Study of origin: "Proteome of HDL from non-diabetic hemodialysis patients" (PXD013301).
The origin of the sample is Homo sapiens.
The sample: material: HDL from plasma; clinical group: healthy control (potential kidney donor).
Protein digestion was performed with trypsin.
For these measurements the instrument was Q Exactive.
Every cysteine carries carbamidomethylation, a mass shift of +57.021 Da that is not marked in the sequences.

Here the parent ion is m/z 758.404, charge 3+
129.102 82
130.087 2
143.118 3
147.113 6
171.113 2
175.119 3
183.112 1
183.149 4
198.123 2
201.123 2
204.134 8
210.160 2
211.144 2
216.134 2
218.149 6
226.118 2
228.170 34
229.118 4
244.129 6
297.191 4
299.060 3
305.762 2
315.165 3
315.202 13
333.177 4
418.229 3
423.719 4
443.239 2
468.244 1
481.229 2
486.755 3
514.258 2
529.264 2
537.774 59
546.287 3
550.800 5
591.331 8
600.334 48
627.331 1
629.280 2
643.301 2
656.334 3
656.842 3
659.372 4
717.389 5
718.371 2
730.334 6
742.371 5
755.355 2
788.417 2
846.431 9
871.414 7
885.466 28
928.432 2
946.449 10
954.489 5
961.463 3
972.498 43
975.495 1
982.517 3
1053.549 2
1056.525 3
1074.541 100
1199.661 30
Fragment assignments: -
ID: no peptide assigned